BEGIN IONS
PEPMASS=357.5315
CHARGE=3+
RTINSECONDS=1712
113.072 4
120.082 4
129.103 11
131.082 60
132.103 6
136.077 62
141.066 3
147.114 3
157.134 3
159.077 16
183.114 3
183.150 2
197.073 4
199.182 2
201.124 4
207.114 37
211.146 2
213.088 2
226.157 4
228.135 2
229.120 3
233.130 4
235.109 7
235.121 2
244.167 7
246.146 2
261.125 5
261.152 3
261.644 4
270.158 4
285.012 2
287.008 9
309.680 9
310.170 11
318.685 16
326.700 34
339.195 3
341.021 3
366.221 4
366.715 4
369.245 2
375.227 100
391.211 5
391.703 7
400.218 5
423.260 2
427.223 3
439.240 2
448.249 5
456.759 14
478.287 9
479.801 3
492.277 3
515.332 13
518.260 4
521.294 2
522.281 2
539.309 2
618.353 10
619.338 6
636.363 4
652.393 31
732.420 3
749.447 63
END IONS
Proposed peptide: SAYPHRLNL
P(correct): 99%
Theoretical neutral mass: 1069.5669 Da
Precursor mass error: +5.4 ppm
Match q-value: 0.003
Measured neutral mass: 1069.573 Da
Order not fixed by the main ion series: R6-L7
Fragment matches: y1 (132.103), y2 (246.146), y4 (515.332), y5 (652.393), y5^2 (326.700), y6 (749.447), y6^2 (375.227), y7^2 (456.759), y8^2 (492.277), b2 (159.077), y2-18 (228.135), y2-17 (229.120), y6-17 (732.420), y6-17^2 (366.715), y7-17^2 (448.249), b2-18 (141.066), a2 (131.082), int(AY-28) (207.114), int(YP-28) (233.130), int(AY) (235.109), int(PH) (235.121), int(YP) (261.125), int(HRLN) (521.294), int(PHRLN) (618.353), Y immonium (136.077)

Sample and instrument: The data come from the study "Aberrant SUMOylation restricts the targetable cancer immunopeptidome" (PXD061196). Organism of origin: Homo sapiens. Sample details: strain: Karpas-1106P; material: cells (cell line); health: primary mediastinal large B-cell lymphoma; extract: HLA class-I bound peptides (W6/32 immunopurification). No digest: the peptides were measured without adding a protease. Spectra were acquired by HCD fragmentation; the instrument was Q Exactive.